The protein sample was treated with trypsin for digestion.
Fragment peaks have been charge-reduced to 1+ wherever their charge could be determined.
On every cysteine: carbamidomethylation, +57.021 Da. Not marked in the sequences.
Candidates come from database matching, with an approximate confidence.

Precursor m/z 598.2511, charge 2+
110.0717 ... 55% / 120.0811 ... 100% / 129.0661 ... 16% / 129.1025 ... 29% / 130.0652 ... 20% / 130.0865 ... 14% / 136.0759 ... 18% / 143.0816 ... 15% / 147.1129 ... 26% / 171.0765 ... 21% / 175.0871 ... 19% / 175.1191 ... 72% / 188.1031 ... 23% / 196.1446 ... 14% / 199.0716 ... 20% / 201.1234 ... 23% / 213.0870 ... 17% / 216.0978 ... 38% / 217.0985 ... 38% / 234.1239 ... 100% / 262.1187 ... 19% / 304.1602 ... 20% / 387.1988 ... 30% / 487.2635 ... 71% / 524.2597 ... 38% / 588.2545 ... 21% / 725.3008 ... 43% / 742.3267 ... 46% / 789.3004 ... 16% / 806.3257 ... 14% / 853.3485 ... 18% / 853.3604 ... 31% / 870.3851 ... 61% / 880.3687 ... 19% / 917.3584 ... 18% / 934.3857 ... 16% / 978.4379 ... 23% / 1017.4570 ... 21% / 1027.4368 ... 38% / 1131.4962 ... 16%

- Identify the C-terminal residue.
  Arginine, written R.

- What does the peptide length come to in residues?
  Residues: 8.

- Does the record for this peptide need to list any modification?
  Modified: yes (dioxidation on W4 and oxidation on M6).

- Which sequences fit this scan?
  NFQW[Dioxidation]HM[Oxidation]ER
Posterior probability: 0.90

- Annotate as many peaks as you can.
  110.0717 imm H
120.0811 imm F
175.1191 y1
234.1239 a2
262.1187 b2
304.1602 y2
387.1988 y3-CH4SO
524.2597 y4-CH4SO
588.2545 y4
742.3267 y5-CH4SO
789.3004 y5-NH3
806.3257 y5
870.3851 y6-CH4SO
917.3584 y6-NH3
934.3857 y6
1017.4570 y7-CH4SO

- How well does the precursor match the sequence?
  Computed m/z 598.2511, giving 0.0 ppm error.

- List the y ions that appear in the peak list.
  y1, y2, y4, y5 and y6.

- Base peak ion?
  m/z 120.0811 is imm F: the immonium ion of phenylalanine.